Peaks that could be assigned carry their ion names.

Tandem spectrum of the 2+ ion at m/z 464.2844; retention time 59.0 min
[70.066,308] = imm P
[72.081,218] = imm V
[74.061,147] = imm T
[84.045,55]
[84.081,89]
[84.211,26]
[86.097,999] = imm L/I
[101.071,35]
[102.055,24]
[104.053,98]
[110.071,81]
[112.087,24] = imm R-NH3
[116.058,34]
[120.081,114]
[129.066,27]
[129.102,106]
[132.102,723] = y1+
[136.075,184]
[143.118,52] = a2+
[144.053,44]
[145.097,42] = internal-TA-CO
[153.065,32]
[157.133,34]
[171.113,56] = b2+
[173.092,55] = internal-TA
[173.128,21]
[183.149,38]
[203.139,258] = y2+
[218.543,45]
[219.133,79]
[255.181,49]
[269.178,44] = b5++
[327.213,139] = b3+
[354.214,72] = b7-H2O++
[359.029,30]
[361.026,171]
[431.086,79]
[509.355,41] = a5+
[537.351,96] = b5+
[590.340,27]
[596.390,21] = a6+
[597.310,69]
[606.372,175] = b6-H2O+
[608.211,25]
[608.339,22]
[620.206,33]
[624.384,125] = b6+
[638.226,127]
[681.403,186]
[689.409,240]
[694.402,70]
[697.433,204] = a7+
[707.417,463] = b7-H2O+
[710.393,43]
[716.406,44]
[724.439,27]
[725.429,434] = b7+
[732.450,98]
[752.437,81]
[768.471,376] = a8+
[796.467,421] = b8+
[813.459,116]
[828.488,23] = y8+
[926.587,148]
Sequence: VARPLSTAL
Match probability: 0.99
Modified residues: none
Precursor error: -0.7 ppm
Share of listed intensity explained: 66%
Cleavages seen: 7 of 8
From protein: Acyl carrier protein, mitochondrial (NDUFAB1, O14561)
Protein's organism: Homo sapiens

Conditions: The biological material was derived from Homo sapiens. Conditions of this sample: extract: MHC class I immunoprecipitated peptides. Digestion: none; peptides measured without protease treatment. Instrument = orbitrap.